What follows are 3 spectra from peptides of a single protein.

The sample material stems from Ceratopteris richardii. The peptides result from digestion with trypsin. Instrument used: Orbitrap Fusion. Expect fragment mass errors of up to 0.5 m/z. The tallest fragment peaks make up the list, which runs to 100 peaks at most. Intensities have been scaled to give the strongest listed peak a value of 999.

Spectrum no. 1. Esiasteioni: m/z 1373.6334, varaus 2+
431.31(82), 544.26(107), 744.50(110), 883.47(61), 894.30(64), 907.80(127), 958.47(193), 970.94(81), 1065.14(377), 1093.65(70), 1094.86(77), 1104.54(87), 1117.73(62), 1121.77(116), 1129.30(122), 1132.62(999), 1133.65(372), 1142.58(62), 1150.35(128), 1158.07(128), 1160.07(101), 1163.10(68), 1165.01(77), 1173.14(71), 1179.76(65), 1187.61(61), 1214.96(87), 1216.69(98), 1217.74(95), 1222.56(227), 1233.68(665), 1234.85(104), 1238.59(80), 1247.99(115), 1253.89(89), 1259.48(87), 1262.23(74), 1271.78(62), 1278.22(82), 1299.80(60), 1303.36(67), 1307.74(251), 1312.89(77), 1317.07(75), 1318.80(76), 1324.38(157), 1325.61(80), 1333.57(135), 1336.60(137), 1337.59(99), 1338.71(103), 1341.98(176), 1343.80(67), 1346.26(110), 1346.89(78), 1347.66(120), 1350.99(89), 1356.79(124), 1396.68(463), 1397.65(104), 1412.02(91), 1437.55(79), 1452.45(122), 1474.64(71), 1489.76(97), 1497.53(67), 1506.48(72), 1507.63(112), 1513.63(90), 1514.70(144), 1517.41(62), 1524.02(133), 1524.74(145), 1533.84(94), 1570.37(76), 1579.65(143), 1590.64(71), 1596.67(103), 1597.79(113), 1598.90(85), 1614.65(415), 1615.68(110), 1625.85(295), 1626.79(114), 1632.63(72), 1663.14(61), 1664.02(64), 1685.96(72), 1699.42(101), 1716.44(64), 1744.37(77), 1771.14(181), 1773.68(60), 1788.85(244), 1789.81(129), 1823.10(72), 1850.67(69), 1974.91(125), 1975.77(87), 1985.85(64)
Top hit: NIM[Oxidation]ENPGWYTQYTPYQAEIAQGR
P(correct): 99%
Identified fragments: [(431.31, "y4"), (544.26, "y5"), (744.50, "y7"), (958.47, "b8"), (1065.14, "y18++"), (1104.54, "b9-NH3"), (1132.62, "y10"), (1133.65, "y10 iso1"), (1222.56, "b10"), (1233.68, "y11"), (1234.85, "y11 iso1"), (1307.74, "y22-H2O++"), (1333.57, "b11-NH3"), (1396.68, "y12"), (1397.65, "y12 iso1"), (1513.63, "b12"), (1524.74, "y13"), (1596.67, "b13-H2O"), (1614.65, "b13"), (1615.68, "b13 iso1"), (1625.85, "y14"), (1626.79, "y14 iso1"), (1788.85, "y15"), (1789.81, "y15 iso1"), (1974.91, "y16"), (1975.77, "y16 iso1"), (1985.85, "b16-NH3")]

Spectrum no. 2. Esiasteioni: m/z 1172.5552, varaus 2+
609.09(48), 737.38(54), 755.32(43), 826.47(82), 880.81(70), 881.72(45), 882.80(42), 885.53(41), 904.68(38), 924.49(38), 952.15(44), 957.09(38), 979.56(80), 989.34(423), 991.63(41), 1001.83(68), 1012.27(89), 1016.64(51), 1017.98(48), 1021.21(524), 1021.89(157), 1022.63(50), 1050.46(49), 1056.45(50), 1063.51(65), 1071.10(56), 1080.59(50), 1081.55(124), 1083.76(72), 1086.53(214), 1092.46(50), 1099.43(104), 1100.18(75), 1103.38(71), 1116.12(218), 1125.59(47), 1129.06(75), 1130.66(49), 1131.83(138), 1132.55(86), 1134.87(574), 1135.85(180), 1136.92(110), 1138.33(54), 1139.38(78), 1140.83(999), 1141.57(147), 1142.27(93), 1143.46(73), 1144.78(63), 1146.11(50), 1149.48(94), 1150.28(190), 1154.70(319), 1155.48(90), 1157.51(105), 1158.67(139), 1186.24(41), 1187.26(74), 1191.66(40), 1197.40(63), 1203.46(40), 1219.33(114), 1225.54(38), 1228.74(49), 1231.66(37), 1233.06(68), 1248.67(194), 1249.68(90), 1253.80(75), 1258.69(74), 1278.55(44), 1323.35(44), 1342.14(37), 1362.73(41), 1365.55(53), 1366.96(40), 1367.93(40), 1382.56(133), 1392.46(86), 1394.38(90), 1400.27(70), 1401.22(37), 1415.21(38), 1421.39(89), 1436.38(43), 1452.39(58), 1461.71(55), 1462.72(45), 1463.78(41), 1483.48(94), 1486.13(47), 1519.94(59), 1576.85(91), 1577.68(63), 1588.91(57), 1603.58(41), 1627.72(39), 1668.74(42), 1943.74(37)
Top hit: FGVPM[Oxidation]GYGGPHAAFLATSQEYK
P(correct): 99%
Identified fragments: [(737.38, "y6-H2O"), (755.32, "y6"), (826.47, "y7"), (979.56, "b10"), (1021.21, "y19++"), (1086.53, "y9"), (1157.51, "y10"), (1258.69, "b13"), (1365.55, "y12"), (1576.85, "y15"), (1577.68, "y15 iso1"), (1943.74, "y18")]

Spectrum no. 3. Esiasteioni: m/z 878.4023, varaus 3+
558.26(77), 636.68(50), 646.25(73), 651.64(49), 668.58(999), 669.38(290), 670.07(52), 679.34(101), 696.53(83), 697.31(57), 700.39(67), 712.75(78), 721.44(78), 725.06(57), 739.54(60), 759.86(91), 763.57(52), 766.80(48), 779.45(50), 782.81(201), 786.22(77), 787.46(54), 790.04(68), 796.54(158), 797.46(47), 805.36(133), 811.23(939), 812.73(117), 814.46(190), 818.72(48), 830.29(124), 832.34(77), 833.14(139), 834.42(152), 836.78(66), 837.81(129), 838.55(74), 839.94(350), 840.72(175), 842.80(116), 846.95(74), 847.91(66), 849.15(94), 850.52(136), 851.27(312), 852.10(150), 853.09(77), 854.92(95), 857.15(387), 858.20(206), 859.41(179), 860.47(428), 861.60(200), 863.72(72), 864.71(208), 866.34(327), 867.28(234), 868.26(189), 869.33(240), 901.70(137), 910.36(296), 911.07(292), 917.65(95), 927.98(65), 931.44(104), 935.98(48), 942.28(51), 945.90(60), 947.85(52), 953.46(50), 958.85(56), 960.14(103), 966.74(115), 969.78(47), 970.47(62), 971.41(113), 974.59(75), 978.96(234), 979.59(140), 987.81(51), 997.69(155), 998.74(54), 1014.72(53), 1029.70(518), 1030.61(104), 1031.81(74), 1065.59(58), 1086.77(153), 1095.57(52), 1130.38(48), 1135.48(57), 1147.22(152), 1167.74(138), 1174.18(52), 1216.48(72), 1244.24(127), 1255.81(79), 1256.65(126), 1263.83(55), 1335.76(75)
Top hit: DSPYLTHPVFNMYHTEHEM[Oxidation]LR
P(correct): 98%
Identified fragments: [(558.26, "b5-H2O"), (811.23, "y19+++"), (812.73, "y12++"), (814.46, "b7"), (830.29, "y6"), (910.36, "y14++"), (931.44, "y7"), (978.96, "y15++"), (1029.70, "y16++"), (1167.74, "y18++")]

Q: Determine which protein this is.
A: Glycine cleavage system P protein (KP509_33G048300, A0A8T2QQG9).

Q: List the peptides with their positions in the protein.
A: NIMENPGWYTQYTPYQAEIAQGR (161-183), FGVPMGYGGPHAAFLATSQEYK (333-354), DSPYLTHPVFNMYHTEHEMLR (529-549).

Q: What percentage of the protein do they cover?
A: 6%, that is 66 of 1032 residues.